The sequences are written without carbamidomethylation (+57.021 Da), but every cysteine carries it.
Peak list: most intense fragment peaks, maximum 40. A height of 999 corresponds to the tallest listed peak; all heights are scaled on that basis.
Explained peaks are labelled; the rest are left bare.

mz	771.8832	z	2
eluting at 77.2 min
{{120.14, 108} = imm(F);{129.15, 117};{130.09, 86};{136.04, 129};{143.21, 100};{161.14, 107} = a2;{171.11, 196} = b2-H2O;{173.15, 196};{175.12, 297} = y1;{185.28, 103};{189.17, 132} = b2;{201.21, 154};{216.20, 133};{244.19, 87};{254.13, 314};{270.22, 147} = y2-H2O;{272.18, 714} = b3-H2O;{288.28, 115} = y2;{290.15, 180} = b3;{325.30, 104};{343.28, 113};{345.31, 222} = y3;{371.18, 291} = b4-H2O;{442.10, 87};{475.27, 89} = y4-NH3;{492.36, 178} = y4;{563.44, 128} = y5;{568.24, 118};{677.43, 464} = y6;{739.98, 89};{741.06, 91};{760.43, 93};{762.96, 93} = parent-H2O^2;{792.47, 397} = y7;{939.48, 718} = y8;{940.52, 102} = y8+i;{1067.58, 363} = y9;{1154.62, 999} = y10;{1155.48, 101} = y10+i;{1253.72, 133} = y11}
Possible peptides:
#1 TSTVSQFDNAFGIR	very strong
Modified residues: none; Elemental formula: C67H103N19O23; Precursor error: +2.9 ppm; Cleavages seen: 12 of 13; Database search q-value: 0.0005; Species: Salmonella phage; Measured neutral mass: 1541.752 Da; Specificity: one end was not made by the enzyme; Residues whose order the peaks leave open: T1-S2

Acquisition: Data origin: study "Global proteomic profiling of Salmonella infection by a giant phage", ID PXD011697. Material from Salmonella phage SPN3US was analysed. Sample details: material: cells; medium: M9CA medium with glucose. Protease used: trypsin. The data come from Orbitrap Fusion Lumos. Fragment m/z values are accurate only to about 0.5.